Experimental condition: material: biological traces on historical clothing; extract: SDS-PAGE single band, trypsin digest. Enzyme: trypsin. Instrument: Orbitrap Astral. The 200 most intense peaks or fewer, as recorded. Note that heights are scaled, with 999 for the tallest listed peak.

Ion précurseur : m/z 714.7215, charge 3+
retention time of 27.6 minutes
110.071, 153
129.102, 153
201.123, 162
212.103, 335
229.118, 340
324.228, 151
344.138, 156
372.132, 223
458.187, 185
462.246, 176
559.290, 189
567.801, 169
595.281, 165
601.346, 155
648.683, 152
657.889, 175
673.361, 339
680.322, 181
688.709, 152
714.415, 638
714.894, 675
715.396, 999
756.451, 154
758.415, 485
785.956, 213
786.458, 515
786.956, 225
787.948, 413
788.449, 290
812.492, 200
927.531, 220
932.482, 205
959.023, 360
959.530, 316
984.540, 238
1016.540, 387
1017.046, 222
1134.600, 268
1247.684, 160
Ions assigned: y6 673.36 | y10 1134.60 | y10^2 567.80 | y11 1247.68 | y14^2 785.96 | b2 201.12 | y10-NH3^2 559.29 | internal PLI 324.23 | internal PNC(+57.02) 372.13 | internal LPNH 462.25 | immonium H 110.07
Rank 1: ISPNC(+57.02)PLILPNHIALDQAR (90%)
Modified residues: carbamidomethylation on C5
Molecular formula: C94H156N28O27S
Monoisotopic mass: 2141.1415 Da
Explained intensity: 20%
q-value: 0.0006
Stretches of unproven order: I1-S2, P3-C5, P6-I8, P10-I13, A14-R19